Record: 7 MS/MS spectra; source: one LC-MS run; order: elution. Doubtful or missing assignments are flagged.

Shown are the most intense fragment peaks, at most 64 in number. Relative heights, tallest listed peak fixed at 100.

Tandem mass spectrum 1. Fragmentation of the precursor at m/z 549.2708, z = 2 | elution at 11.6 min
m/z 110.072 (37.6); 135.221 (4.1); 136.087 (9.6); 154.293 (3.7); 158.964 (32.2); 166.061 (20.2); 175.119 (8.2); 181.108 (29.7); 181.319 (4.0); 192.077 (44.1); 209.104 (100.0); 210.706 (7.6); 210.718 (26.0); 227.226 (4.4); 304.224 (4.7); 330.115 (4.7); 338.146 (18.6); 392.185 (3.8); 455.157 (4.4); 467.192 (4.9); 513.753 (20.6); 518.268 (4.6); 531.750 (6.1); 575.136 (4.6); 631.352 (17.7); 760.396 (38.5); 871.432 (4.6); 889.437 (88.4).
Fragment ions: 175.119 = y1 | 518.268 = y4 | 631.352 = y5 | 760.396 = y6 | 889.437 = y7 | 513.753 = y8 2+ | 209.104 = b2 | 338.146 = b3 | 467.192 = b4 | 871.432 = y7-H2O | 181.108 = a2 | 110.072 = imm H
Peptide call: AHEELQQSR - very strong
Share of listed intensity explained: 67%
From protein: Prelamin-A/C (LMNA, P02545)
Neutral mass: 1096.527 Da

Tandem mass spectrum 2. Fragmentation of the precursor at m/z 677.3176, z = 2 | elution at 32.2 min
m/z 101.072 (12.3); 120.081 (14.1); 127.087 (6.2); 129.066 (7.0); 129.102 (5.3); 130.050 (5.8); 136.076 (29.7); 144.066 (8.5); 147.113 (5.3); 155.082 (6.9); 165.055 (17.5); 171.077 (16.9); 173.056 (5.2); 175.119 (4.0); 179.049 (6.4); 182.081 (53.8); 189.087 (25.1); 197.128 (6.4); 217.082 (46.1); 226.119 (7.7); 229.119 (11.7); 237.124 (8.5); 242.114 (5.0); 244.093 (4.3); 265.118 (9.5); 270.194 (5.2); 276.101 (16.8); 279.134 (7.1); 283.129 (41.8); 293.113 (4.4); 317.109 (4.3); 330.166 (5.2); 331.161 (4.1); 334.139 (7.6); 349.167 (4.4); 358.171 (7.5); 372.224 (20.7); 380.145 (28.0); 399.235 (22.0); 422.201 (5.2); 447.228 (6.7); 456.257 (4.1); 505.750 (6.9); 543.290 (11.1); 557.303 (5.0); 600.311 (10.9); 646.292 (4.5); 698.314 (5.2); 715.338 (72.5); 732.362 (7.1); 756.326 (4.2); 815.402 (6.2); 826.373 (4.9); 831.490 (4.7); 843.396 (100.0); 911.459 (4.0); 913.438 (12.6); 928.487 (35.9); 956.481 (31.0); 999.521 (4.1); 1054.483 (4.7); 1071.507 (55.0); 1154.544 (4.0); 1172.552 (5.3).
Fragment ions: 182.081 = y1 | 283.129 = y2 | 270.194 = b2 | 399.235 = b3 | 456.257 = b4 | 543.290 = b5 | 600.311 = b6 | 715.338 = b7 | 358.171 = b7 2+ | 843.396 = b8 | 422.201 = b8 2+ | 956.481 = b9 | 1071.507 = b10 | 1172.552 = b11 | 265.118 = y2-H2O | 380.145 = y3-H2O | 698.314 = b7-NH3 | 349.167 = b7-H2O 2+ | 826.373 = b8-NH3 | 1054.483 = b10-NH3 | 1154.544 = b11-H2O | 815.402 = a8 | 928.487 = a9 | 173.056 = internal GD | 189.087 = internal DT-CO | 217.082 = internal DT | 229.119 = internal ID | 244.093 = internal DQ | 317.109 = internal GSGD | 330.166 = internal IDT | 101.072 = imm Q | 136.076 = imm Y
Peptide call: RIEGSGDQIDTY - very strong
Share of listed intensity explained: 73%
From protein: Dynamin-1 (DNM1, Q05193)
Neutral mass: 1352.621 Da

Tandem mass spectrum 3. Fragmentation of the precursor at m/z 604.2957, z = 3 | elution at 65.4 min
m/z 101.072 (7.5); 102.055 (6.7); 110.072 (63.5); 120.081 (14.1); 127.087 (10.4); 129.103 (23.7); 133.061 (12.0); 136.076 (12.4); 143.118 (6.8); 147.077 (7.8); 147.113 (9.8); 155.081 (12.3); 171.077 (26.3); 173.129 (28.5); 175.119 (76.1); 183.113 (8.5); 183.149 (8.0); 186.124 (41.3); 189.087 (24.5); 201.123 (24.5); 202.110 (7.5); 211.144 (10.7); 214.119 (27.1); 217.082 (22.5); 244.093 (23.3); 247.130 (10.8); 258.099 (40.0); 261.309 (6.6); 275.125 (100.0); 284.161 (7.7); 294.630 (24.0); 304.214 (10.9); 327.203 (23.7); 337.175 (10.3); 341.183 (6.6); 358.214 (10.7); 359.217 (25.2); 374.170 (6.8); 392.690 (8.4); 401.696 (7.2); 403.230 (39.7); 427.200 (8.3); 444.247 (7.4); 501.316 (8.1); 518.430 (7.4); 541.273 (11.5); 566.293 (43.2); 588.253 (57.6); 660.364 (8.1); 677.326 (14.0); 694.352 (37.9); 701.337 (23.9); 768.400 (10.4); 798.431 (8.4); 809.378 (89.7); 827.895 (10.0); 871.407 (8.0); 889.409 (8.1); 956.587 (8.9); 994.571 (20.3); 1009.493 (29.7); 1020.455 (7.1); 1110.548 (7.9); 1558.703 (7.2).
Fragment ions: 175.119 = y1 | 403.230 = y3 | 566.293 = y4 | 694.352 = y5 | 809.378 = y6 | 1009.493 = y8 | 1110.548 = y9 | 275.125 = b2 | 588.253 = b5 | 294.630 = b5 2+ | 701.337 = b6 | 401.696 = b7 2+ | 889.409 = b8 | 677.326 = y5-NH3 | 392.690 = b7-H2O 2+ | 871.407 = b8-H2O | 247.130 = a2 | 171.077 = internal TS-H2O | 173.129 = internal SL-CO | 183.113 = internal SL-H2O | 189.087 = internal TS | 201.123 = internal SL | 217.082 = internal TD | 244.093 = internal DQ | 101.072 = imm Q | 102.055 = imm E | 110.072 = imm H | 136.076 = imm Y
Peptide call: HHPTDITSLDQYVER - very strong
Share of listed intensity explained: 64%
From protein: Endoplasmin (HSP90B1, P14625)
Neutral mass: 1809.865 Da

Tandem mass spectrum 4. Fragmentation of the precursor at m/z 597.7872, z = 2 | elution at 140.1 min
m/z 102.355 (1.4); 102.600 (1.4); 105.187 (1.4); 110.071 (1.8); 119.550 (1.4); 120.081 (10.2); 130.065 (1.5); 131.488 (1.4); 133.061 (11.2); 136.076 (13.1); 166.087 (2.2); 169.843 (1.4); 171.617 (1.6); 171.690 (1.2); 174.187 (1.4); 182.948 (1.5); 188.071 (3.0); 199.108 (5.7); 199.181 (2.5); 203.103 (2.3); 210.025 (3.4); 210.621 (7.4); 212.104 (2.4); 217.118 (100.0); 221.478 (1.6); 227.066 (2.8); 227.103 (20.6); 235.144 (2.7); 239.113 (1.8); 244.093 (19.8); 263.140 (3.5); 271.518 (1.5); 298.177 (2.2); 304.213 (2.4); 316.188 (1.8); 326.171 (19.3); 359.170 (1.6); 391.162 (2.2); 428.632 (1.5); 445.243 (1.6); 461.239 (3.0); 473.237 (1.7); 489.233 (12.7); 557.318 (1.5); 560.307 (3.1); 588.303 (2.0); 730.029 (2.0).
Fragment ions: 217.118 = y2 | 316.188 = y3 | 244.093 = b2 | 391.162 = b3 | 199.108 = y2-H2O | 298.177 = y3-H2O | 461.239 = y4-H2O | 560.307 = y5-H2O | 227.066 = b2-NH3 | 227.103 = internal PE | 235.144 = internal VY-CO | 263.140 = internal VY | 326.171 = internal PEV | 473.237 = internal FPEV | 489.233 = internal PEVY | 588.303 = internal PEVYV | 120.081 = imm F | 136.076 = imm Y
Peptide call: DQFPEVYVPT - weak
Neutral mass: 1193.560 Da

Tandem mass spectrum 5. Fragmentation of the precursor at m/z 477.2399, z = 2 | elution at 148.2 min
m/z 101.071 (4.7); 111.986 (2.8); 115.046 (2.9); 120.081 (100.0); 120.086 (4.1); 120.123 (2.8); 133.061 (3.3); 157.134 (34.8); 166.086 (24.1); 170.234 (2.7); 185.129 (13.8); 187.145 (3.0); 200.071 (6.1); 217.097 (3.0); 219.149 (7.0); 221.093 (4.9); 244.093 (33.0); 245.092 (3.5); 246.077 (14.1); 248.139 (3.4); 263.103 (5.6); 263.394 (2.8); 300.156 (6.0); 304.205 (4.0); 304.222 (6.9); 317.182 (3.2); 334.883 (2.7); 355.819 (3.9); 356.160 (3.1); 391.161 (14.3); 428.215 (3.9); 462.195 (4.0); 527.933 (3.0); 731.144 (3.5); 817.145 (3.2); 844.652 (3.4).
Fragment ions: 166.086 = y1 | 185.129 = b2 | 300.156 = b3 | 428.215 = b4 | 263.103 = y2-NH3 | 157.134 = a2 | 244.093 = internal DQ | 391.161 = internal DQF | 101.071 = imm Q | 120.081 = imm F
Peptide call: ALDQFVNF - strong
Share of listed intensity explained: 69%
From protein: Structural maintenance of chromosomes protein 3 (SMC3, Q9UQE7)
Neutral mass: 952.465 Da

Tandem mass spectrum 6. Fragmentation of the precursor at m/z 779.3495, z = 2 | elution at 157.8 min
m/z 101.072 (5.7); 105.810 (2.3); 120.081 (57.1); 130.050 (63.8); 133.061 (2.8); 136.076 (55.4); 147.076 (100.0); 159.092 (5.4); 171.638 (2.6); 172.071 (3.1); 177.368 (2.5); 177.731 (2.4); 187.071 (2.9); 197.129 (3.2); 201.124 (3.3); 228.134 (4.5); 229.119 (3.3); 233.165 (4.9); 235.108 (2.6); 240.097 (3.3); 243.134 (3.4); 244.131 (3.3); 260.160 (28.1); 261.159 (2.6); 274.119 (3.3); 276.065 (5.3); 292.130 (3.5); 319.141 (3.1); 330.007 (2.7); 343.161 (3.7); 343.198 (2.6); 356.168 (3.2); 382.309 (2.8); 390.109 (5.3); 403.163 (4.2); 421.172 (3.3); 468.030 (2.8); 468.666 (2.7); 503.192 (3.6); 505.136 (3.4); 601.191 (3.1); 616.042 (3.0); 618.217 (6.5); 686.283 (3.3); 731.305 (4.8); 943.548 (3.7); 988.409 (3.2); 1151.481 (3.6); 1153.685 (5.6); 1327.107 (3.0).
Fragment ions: 147.076 = y1 | 260.160 = y2 | 229.119 = b2 | 618.217 = b5 | 731.305 = b6 | 988.409 = b8 | 1151.481 = b9 | 130.050 = y1-NH3 | 243.134 = y2-NH3 | 601.191 = b5-NH3 | 201.124 = a2 | 228.134 = internal NL | 233.165 = internal FI-CO | 261.159 = internal FI | 276.065 = internal DC(cam) | 292.130 = internal QY | 343.161 = internal DNL | 390.109 = internal C(cam)DN | 403.163 = internal EQY-H2O | 421.172 = internal EQY | 503.192 = internal C(cam)DNL | 505.136 = internal DC(cam)DN | 101.072 = imm Q | 120.081 = imm F | 136.076 = imm Y
Peptide call: IDC(cam)DNLEQYFIQ - very strong
Share of listed intensity explained: 83%
From protein: ATP-dependent RNA helicase DDX1 (DDX1, Q92499)
Neutral mass: 1556.684 Da

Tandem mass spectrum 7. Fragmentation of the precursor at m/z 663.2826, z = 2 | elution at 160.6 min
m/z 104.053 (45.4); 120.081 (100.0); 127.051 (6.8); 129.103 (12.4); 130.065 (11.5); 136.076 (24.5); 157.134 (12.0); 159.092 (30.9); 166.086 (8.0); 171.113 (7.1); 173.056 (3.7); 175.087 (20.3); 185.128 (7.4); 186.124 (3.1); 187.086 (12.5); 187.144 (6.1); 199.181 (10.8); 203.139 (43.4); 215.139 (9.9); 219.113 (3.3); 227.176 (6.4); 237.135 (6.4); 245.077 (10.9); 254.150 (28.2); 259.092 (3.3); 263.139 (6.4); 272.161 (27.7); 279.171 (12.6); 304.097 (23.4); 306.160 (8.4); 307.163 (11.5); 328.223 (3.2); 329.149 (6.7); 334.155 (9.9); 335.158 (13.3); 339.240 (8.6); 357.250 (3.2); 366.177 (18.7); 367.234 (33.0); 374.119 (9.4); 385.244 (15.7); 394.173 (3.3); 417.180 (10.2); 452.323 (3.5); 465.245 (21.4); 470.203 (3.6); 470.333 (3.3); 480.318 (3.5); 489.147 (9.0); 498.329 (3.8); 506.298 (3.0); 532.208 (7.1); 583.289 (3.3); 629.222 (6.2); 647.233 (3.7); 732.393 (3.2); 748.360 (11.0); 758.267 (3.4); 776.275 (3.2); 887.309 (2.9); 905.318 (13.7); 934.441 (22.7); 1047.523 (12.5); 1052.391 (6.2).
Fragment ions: 203.139 = y2 | 173.056 = b2 | 304.097 = b3 | 417.180 = b4 | 532.208 = b5 | 647.233 = b6 | 776.275 = b7 | 905.318 = b8 | 1052.391 = b9 | 185.128 = y2-H2O | 629.222 = b6-H2O | 758.267 = b7-H2O | 887.309 = b8-H2O | 374.119 = internal DEE | 489.147 = internal DDEE | 104.053 = imm M | 120.081 = imm F
Peptide call: DGMLDDEEFALA - very strong
Share of listed intensity explained: 37%
From protein: EH domain-containing protein 2 (EHD2, Q9NZN4)
Neutral mass: 1324.551 Da

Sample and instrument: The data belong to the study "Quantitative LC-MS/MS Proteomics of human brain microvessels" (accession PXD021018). Source organism: Homo sapiens. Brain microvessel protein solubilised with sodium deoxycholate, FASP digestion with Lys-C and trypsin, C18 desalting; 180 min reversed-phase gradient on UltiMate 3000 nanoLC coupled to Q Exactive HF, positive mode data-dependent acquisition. The sample: material: brain microvessels; extract: tryptic peptides (FASP). The peptides result from digestion with trypsin. Acquisition: HCD on Q Exactive HF.